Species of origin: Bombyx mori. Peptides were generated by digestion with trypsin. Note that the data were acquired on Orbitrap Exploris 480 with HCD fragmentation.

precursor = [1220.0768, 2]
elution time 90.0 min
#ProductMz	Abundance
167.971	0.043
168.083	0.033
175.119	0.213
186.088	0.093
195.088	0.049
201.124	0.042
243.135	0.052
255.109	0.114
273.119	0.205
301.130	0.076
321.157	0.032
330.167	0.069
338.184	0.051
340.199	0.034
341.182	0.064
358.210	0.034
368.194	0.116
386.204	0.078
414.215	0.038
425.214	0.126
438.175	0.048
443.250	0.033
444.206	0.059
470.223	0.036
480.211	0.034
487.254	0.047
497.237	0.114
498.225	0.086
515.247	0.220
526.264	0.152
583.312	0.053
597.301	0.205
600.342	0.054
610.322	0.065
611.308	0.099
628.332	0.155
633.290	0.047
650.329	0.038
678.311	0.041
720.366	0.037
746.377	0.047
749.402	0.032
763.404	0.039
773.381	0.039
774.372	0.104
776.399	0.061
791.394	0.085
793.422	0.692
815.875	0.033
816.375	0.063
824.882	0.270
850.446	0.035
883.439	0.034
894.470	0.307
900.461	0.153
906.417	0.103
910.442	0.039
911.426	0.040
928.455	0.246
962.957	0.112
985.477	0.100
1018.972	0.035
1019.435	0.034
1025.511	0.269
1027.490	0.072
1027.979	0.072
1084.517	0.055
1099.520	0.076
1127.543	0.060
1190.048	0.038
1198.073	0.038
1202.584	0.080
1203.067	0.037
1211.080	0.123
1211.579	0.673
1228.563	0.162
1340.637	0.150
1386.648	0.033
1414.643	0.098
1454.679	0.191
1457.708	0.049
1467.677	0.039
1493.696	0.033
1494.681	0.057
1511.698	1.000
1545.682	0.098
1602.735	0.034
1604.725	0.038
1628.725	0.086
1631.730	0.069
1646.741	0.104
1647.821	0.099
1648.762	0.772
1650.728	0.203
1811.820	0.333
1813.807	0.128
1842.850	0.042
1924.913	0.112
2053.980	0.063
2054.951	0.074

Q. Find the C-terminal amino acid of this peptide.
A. Arginine [R].

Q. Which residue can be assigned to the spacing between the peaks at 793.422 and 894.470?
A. The gap equals 101.048 and corresponds to threonine (T), which has a residue mass of 101.048.

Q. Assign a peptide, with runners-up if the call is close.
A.
  ANSLELYHGNEWMTPVATSYR | 99%

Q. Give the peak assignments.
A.
- 175.119: y1
- 186.088: b2
- 195.088: internal-HG
- 201.124: internal-SL
- 243.135: internal-LE
- 255.109: b3-H2O
- 273.119: b3
- 301.130: internal-YH
- 321.157: y2-NH3
- 330.167: internal-SLE
- 338.184: y2
- 358.210: a4
- 368.194: b4-H2O
- 386.204: b4
- 414.215: internal-LYH
- 425.214: y3
- 438.175: internal-HGNE
- 443.250: internal-SLEL
- 487.254: a5
- 497.237: b5-H2O
- 498.225: b5-NH3
- 515.247: b5
- 526.264: y4
- 597.301: y5
- 610.322: b6-H2O
- 611.308: b6-NH3
- 628.332: b6
- 763.404: a7
- 773.381: b7-H2O
- 774.372: b7-NH3
- 776.399: y7-NH3
- 791.394: b7
- 793.422: y7
- 815.875: y14-H2O^2+
- 816.375: y14-NH3^2+
- 824.882: y14^2+
- 894.470: y8
- 900.461: a8
- 906.417: y15^2+
- 910.442: b8-H2O
- 911.426: b8-NH3
- 928.455: b8
- 962.957: y16^2+
- 985.477: b9
- 1018.972: y17-NH3^2+
- 1025.511: y9
- 1099.520: b10
- 1127.543: y19^2+
- 1211.080: p-H2O^2+
- 1228.563: b11
- 1340.637: y11
- 1386.648: a12
- 1414.643: b12
- 1454.679: y12
- 1493.696: y13-H2O
- 1494.681: y13-NH3
- 1511.698: y13
- 1545.682: b13
- 1628.725: b14-H2O
- 1631.730: y14-NH3
- 1646.741: b14
- 1648.762: y14
- 1811.820: y15
- 1842.850: b16
- 1924.913: y16

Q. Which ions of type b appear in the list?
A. b2, b3, b4, b5, b6, b7, b8, b9, b10, b11, b12, b13, b14 and b16.

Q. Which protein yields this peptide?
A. Lysosome-associated membrane glycoprotein 5 (A0A8R2QUK7), residues 243 to 263.

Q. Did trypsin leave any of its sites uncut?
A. Zero.